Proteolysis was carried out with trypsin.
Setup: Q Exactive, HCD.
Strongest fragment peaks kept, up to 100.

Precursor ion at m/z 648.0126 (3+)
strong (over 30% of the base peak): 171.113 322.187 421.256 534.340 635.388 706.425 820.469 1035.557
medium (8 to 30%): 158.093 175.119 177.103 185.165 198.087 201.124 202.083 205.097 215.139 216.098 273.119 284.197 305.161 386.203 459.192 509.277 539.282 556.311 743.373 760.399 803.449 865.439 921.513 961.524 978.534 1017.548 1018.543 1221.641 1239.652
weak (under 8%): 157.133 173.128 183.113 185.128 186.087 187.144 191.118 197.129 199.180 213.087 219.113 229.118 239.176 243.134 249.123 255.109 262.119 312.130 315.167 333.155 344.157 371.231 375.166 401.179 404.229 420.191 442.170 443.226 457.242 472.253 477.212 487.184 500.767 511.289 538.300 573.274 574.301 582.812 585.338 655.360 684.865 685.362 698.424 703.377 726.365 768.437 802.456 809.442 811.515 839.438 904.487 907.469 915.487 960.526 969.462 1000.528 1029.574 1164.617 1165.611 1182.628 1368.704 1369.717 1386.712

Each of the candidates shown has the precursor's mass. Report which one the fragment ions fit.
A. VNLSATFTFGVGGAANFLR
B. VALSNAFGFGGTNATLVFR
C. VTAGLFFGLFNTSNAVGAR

The answer is B. Matched b and y ions by option: 3 for A, 20 for B and 2 for C.

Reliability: 0.99
Annotation: 635.39: y5; 820.47: y7; 534.34: y4; 706.43: y6; 171.11: b2; 421.26: y3; 1035.56: y10; 322.19: y2; 1018.54: y10-H2O iso1; 175.12: y1; 1017.55: y10-H2O; 978.53: y9; 1239.65: y12; 273.12: SNA internal; 1221.64: y12-H2O; 556.31: b6; 921.51: y8; 760.40: b8; 177.10: FG-CO internal; 201.12: LS internal; 205.10: FG internal; 284.20: b3; 803.45: y7-NH3; 202.08: SN internal; 539.28: b6-NH3; 305.16: y2-NH3; 743.37: b8-NH3; 215.14: TL internal; 386.20: ALSN internal; 509.28: y10-H2O++; 216.10: TN internal; 198.09: TN-H2O internal; 158.09: y1-NH3; 186.09: NA internal; 1165.61: y11-NH3; 960.53: y9-H2O; 187.14: TL-CO internal; 315.17: LSN internal; 1164.62: y11-H2O; 1182.63: y11; 173.13: LS-CO internal; 404.23: y3-NH3; 157.13: AL-CO internal; 1369.72: y13-H2O iso1; 262.12: GFG internal; 907.47: b9; 255.11: SNA-H2O internal; 802.46: y7-H2O; 904.49: y8-NH3; 1368.70: y13-H2O; 420.19: SNAF internal; 197.13: TL-H2O internal; 685.36: b7-H2O; 371.23: b4; 191.12: AF-CO internal; 582.81: y11-H2O++; 1386.71: y13; 185.13: AL internal; 219.11: AF internal; 538.30: b6-H2O; 703.38: b7; 183.11: LS-H2O internal; 333.16: NAF internal; 344.16: GTNA internal